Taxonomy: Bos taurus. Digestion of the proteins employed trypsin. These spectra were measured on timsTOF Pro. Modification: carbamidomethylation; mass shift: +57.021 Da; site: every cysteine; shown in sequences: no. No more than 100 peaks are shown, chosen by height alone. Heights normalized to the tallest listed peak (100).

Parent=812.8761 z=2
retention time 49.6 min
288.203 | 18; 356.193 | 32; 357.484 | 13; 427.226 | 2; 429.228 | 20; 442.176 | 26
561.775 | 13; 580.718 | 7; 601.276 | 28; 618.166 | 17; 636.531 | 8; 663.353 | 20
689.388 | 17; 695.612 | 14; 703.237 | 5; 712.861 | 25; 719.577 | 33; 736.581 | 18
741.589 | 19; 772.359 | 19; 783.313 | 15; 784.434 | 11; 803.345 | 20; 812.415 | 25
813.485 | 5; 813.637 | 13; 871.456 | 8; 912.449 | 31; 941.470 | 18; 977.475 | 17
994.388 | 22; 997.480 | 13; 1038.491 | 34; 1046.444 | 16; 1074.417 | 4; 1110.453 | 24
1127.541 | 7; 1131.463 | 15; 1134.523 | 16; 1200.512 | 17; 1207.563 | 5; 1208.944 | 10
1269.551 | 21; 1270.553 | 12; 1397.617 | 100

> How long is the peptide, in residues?
Number of residues: 13.

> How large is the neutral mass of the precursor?
Subtract 1.00728 from the m/z and multiply the result by 2: 1623.738 Da.

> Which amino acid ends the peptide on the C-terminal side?
R (arginine).

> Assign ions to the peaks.
288.203 [y(2) +LR], 663.353 [y(5) +M(ox)DI], 1038.491 [y(8) +EM(ox)V], 1269.551 [y(10) +AC], 1397.617 [y(11) +Q], 356.193 [b(3) +VQQ], 427.226 [b(4) +A], 1134.523 [y(9)-CH4SO], 1270.553 [y(10) isotope]

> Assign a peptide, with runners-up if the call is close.
1. VQQACEM(ox)VM(ox)DILR (0.99)

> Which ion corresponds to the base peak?
The annotation at m/z 1397.617 is y(11), which stands for the last 11 residues (QACEMVMDILR), charge 1+.

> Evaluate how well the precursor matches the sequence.
By calculation the m/z is 812.8782, which means an error of -2.6 ppm.

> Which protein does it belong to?
Far upstream element-binding protein 2 (KHSRP, A0A3Q1NE05), residues 295 to 307.